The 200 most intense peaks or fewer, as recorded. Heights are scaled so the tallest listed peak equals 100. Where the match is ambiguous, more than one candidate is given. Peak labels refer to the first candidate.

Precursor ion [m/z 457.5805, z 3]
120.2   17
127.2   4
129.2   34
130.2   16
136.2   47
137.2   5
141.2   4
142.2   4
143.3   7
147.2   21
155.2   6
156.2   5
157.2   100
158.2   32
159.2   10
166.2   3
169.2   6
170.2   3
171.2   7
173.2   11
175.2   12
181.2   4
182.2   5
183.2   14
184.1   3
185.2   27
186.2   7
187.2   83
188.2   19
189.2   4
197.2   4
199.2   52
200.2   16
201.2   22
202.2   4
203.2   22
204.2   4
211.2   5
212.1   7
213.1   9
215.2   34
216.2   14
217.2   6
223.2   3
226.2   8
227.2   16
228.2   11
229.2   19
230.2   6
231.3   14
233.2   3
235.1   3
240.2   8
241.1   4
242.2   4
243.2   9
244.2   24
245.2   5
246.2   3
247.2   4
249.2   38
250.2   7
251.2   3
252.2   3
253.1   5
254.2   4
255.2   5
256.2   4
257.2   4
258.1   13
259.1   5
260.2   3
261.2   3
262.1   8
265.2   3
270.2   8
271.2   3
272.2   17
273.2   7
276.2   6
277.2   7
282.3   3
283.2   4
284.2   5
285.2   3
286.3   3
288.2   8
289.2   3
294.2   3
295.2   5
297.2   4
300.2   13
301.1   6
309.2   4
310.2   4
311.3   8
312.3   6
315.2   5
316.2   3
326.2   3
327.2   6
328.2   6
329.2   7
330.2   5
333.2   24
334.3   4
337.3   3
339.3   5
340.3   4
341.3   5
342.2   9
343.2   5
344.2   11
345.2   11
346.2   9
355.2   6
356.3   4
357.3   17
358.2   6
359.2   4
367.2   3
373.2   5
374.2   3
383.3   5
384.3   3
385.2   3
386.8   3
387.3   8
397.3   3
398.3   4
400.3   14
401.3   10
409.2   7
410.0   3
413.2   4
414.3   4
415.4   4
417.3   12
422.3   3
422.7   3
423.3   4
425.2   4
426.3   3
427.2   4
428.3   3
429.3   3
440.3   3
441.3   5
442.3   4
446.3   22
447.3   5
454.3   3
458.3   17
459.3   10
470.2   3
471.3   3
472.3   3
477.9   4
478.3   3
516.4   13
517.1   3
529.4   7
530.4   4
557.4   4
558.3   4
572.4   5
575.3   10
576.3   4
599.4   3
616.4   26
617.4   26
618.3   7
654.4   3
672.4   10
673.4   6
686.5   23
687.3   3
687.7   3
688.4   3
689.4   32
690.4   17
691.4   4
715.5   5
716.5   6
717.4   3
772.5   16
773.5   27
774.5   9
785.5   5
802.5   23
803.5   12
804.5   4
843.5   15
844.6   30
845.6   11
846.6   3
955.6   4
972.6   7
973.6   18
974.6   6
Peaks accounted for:
175.2,y1 +R
272.2,y2 +P
400.3,y3 +K
616.4,y5 +SE
715.5,y6 +V
772.5,y7 +G
843.5,y8 +A
972.6,y9 +E
185.2,b2 +AI
157.2,a2
300.2,b3 or b6^2
What it could be:
1) AIDVEAGVSEKPR	secure
Modifications: none; Chemical formula: C58H99N17O21; Monoisotopic mass: 1369.7201 Da; Precursor error: -0.3 ppm; Bond coverage: 9 of 12; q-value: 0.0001; Protein match: Uncharacterized protein (408347, A0A7M7R2M2); Location: 397-409; Taxon: Apis mellifera; Observed mass: 1369.720 Da; Residues the ladder does not order: A1-I2, D3-V4, S9-E10

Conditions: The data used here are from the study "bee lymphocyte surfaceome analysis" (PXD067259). Species sampled: Apis mellifera. Sample details: material: hemocytes; extract: cell-surface tryptic shaving peptides. Digestion of the proteins employed trypsin. Spectra from Orbitrap Exploris 240, fragmentation method HCD. Fragment tolerance: 0.5 m/z.